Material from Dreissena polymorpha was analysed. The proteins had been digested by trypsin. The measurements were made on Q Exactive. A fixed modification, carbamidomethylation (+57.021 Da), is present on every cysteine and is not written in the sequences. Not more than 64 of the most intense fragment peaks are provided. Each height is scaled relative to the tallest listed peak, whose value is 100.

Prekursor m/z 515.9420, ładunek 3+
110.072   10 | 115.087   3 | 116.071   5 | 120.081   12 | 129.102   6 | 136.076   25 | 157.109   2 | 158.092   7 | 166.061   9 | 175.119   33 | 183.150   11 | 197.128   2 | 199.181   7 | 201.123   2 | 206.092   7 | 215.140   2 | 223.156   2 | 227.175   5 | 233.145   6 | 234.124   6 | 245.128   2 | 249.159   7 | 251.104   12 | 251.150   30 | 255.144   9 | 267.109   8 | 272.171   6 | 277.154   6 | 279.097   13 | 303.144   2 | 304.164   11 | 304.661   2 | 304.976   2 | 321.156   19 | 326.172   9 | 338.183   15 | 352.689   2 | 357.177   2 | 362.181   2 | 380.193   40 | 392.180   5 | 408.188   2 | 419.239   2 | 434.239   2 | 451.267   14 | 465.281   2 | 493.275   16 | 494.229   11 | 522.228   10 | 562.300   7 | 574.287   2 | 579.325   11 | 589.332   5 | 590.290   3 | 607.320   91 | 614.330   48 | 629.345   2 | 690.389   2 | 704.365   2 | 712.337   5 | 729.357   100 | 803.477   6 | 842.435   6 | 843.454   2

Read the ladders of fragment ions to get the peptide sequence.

Precursor record: m/z 515.9420 | charge 3+ | neutral mass 1544.804 Da.

In the y series, reading runs from the C-terminus and begins at water plus a proton (19.018):
y1 175.119: +156.101 = R
y2 338.183: +163.064 = Y
y3 451.267: +113.084 = L/I
y4 614.330: +163.063 = Y
y5 729.357: +115.027 = D
y6 842.435: +113.078 = L/I
Last y ion to whole peptide (MH+): 703.38 = an unassigned stretch

With a proton (1.007) as the starting point, the b ladder from the N-terminus reads:
b2 251.150: +250.143 = possibly H + L/I (order not shown)
b3 380.193: +129.043 = E
b4 493.275: +113.082 = L/I
b5 607.320: +114.045 = N

Across the two ladders, b 607.320 to the complement of y 842.435: 97.06 = P

Together the steps give [250.143 Da]ELNPLDYLYR, with each open stretch written as its mass. Leu and Ile weigh the same, so both are written L.

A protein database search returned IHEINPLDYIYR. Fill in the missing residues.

The gap of 250.143 is IH, calculated 250.143.
The peptide's calculated mass is 1544.799 Da.

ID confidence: 0.99
Peaks accounted for: [(110.072, "imm H"), (136.076, "imm Y"), (157.109, "y1-H2O"), (158.092, "y1-NH3"), (175.119, "y1"), (223.156, "a2"), (249.159, "YI-CO internal"), (251.104, "DY-CO internal"), (251.150, "b2"), (267.109, "HE internal"), (277.154, "YI internal"), (279.097, "DY internal"), (304.164, "b5++"), (321.156, "y2-NH3"), (326.172, "PLD internal"), (338.183, "y2"), (352.689, "b6++"), (357.177, "EIN internal"), (362.181, "b3-H2O"), (380.193, "b3"), (392.180, "LDY internal"), (434.239, "y3-NH3"), (451.267, "y3"), (465.281, "a4"), (493.275, "b4"), (579.325, "a5"), (590.290, "b5-NH3"), (607.320, "b5"), (614.330, "y4"), (712.337, "y5-NH3"), (729.357, "y5"), (842.435, "y6")]